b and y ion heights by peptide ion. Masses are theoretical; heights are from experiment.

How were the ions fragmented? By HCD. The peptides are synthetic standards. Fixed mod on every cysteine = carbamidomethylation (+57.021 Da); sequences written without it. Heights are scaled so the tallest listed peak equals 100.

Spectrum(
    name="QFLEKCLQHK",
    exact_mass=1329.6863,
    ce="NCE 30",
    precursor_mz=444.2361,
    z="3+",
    Mz=[147.11, 276.13, 284.17, 343.18, 407.22, 412.23, 471.74, 525.31, 528.29, 592.80, 601.82, 646.36, 685.35, 813.44, 942.48],
    height=[50, 3, 39, 26, 66, 15, 60, 37, 100, 37, 16, 3, 85, 27, 13],
    label=["y(1)", "b(2)", "y(2)", "y(5)++", "y(6)++", "y(3)", "y(7)++", "y(4)", "y(8)++", "b(9)++", "y(9)++", "b(5)", "y(5)", "y(6)", "y(7)"]
)

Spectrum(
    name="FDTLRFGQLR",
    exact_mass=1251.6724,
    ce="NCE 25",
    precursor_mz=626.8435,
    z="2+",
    Mz=[175.12, 263.10, 364.15, 473.28, 495.80, 553.31, 620.35, 633.34, 965.48, 1078.57],
    height=[8, 2, 2, 1, 100, 1, 5, 2, 2, 5],
    label=["y(1)", "b(2)", "b(3)", "y(4)", "y(8)++", "y(9)++", "y(5)", "b(5)", "b(8)", "b(9)"]
)

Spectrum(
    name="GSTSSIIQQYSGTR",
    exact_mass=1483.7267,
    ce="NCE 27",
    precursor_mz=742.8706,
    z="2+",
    Mz=[145.06, 175.12, 246.11, 276.17, 333.14, 333.19, 420.17, 420.22, 476.75, 533.26, 583.28, 620.32, 646.34, 670.84, 711.34, 774.40, 839.40, 902.46, 952.48, 1065.57, 1152.60, 1239.63, 1340.68],
    height=[2, 4, 1, 2, 2, 11, 2, 17, 3, 8, 26, 1, 4, 1, 35, 1, 76, 2, 100, 28, 28, 12, 1],
    label=["b(2)", "y(1)", "b(3)", "y(2)", "b(4)", "y(3)", "b(5)", "y(4)", "y(8)++", "b(6)", "y(5)", "y(11)++", "b(7)", "y(12)++", "y(6)", "b(8)", "y(7)", "b(9)", "y(8)", "y(9)", "y(10)", "y(11)", "y(12)"]
)

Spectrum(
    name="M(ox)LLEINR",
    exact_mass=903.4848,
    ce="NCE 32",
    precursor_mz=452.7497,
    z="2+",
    Mz=[175.12, 261.13, 289.16, 374.21, 402.25, 531.29, 644.37, 757.46],
    height=[31, 15, 11, 13, 25, 61, 100, 18],
    label=["y(1)", "b(2)", "y(2)", "b(3)", "y(3)", "y(4)", "y(5)", "y(6)"]
)

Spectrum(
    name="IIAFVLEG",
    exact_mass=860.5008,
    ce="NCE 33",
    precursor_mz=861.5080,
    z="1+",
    Mz=[205.08, 227.18, 298.21, 417.23, 445.28, 544.35, 657.43, 786.48],
    height=[5, 51, 100, 2, 50, 43, 4, 1],
    label=["y(2)", "b(2)", "b(3)", "y(4)", "b(4)", "b(5)", "b(6)", "b(7)"]
)

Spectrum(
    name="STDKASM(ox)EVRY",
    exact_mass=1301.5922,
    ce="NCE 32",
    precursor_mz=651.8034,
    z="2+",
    Mz=[182.08, 189.09, 304.11, 338.18, 432.21, 437.25, 500.25, 503.25, 557.76, 561.27, 566.29, 590.28, 608.29, 713.33, 800.36, 866.36, 871.40, 965.42, 999.49, 1114.52],
    height=[2, 18, 7, 16, 12, 39, 43, 41, 36, 19, 14, 9, 16, 16, 78, 6, 100, 3, 12, 19],
    label=["y(1)", "b(2)", "b(3)", "y(2)", "b(4)", "y(3)", "y(8)++", "b(5)", "y(9)++", "b(10)++", "y(4)", "b(6)", "y(10)++", "y(5)", "y(6)", "b(8)", "y(7)", "b(9)", "y(8)", "y(9)"]
)

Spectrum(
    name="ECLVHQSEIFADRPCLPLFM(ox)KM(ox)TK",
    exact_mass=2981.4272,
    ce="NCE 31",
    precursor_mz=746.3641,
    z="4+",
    Mz=[147.11, 248.16, 290.08, 395.20, 403.16, 409.20, 492.22, 502.23, 514.27, 523.29, 548.76, 622.29, 639.29, 667.34, 670.33, 710.36, 739.37, 767.35, 817.39, 827.74, 834.92, 841.90, 860.76, 863.42, 870.44, 898.46, 921.92, 930.48, 943.97, 978.46, 983.43, 1000.51, 1027.53, 1083.53, 1096.51, 1108.55, 1140.62, 1172.58],
    height=[48, 22, 96, 52, 65, 30, 17, 22, 78, 48, 13, 35, 48, 9, 52, 13, 13, 26, 100, 52, 13, 13, 13, 13, 70, 22, 83, 48, 70, 96, 65, 22, 52, 35, 26, 35, 13, 22],
    label=["y(1)", "y(2)", "b(2)", "y(3)", "b(3)", "y(6)++", "b(8)++", "b(4)", "y(8)++", "y(4)", "b(9)++", "b(10)++", "b(5)", "y(16)+++", "y(5)", "y(17)+++", "y(18)+++", "b(6)", "y(6)", "y(20)+++", "y(13)++", "b(14)++", "y(21)+++", "b(21)+++", "y(14)++", "y(22)+++", "b(15)++", "y(7)", "y(15)++", "b(16)++", "b(8)", "y(16)++", "y(8)", "b(18)++", "b(9)", "y(18)++", "y(9)", "y(19)++"]
)

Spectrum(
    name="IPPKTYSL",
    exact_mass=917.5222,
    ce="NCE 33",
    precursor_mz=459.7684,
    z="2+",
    Mz=[132.10, 211.14, 219.13, 354.70, 382.20, 394.22, 403.23, 483.24, 611.34, 700.40, 708.39, 787.43, 805.45],
    height=[12, 15, 13, 7, 1, 6, 84, 3, 9, 1, 100, 3, 41],
    label=["y(1)", "b(2)", "y(2)", "y(6)++", "y(3)", "b(7)++", "y(7)++", "y(4)", "y(5)", "b(6)", "y(6)", "b(7)", "y(7)"]
)

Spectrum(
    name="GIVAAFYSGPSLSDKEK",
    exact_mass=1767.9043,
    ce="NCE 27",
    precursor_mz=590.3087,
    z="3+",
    Mz=[147.11, 171.11, 270.18, 276.16, 341.22, 404.25, 412.26, 452.24, 480.75, 519.28, 524.27, 605.80, 606.31, 679.34, 714.85, 719.39, 750.37, 799.91, 806.43, 903.48, 960.50, 1047.53, 1210.59, 1357.66],
    height=[3, 41, 22, 2, 6, 4, 3, 3, 6, 2, 14, 28, 15, 41, 67, 2, 100, 80, 2, 11, 16, 24, 11, 2],
    label=["y(1)", "b(2)", "b(3)", "y(2)", "b(4)", "y(3)", "b(5)", "y(8)++", "y(9)++", "y(4)", "y(10)++", "y(11)++", "y(5)", "y(12)++", "y(13)++", "y(6)", "y(14)++", "y(15)++", "y(7)", "y(8)", "y(9)", "y(10)", "y(11)", "y(12)"]
)

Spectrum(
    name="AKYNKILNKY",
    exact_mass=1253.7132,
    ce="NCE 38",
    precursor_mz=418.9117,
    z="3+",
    Mz=[182.08, 200.14, 310.18, 363.20, 424.22, 446.77, 477.25, 528.30, 537.30, 605.34, 650.39, 718.42, 778.48, 892.53],
    height=[46, 43, 100, 25, 54, 11, 7, 11, 54, 18, 21, 7, 14, 18],
    label=["y(1)", "b(2)", "y(2)", "b(3)", "y(3)", "y(7)++", "b(4)", "y(8)++", "y(4)", "b(5)", "y(5)", "b(6)", "y(6)", "y(7)"]
)

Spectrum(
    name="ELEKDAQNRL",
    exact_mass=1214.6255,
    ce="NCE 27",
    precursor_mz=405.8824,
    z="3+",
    Mz=[132.10, 243.13, 288.20, 402.25, 422.74, 487.26, 530.30, 543.80, 601.34, 716.37],
    height=[12, 5, 11, 100, 48, 48, 52, 11, 15, 35],
    label=["y(1)", "b(2)", "y(2)", "y(3)", "y(7)++", "y(8)++", "y(4)", "y(9)++", "y(5)", "y(6)"]
)

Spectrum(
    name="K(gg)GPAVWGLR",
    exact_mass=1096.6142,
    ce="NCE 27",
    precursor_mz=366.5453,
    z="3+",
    Mz=[175.12, 199.11, 234.63, 266.16, 288.20, 300.17, 345.22, 397.22, 399.73, 468.26, 531.30, 567.32, 630.37, 701.41, 798.46, 855.48],
    height=[14, 1, 1, 4, 6, 14, 71, 3, 1, 51, 100, 29, 12, 8, 1, 2],
    label=["y(1)", "b(3)++", "b(4)++", "y(4)++", "y(2)", "b(2)", "y(3)", "b(3)", "y(7)++", "b(4)", "y(4)", "b(5)", "y(5)", "y(6)", "y(7)", "y(8)"]
)

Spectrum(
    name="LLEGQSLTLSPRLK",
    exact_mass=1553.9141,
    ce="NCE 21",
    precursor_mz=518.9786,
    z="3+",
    Mz=[227.18, 356.22, 600.36, 664.88, 713.47, 721.42, 814.51],
    height=[18, 2, 18, 100, 1, 16, 2],
    label=["b(2)", "b(3)", "y(11)++", "y(12)++", "y(6)", "y(13)++", "y(7)"]
)

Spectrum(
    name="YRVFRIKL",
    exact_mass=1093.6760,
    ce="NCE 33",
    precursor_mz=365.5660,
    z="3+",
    Mz=[132.10, 260.20, 320.17, 361.71, 418.25, 419.24, 466.31, 482.30, 529.38, 566.31, 676.45, 775.52, 835.49],
    height=[24, 5, 16, 100, 15, 9, 1, 38, 2, 12, 3, 1, 1],
    label=["y(1)", "y(2)", "b(2)", "b(5)++", "b(6)++", "b(3)", "y(7)++", "b(7)++", "y(4)", "b(4)", "y(5)", "y(6)", "b(6)"]
)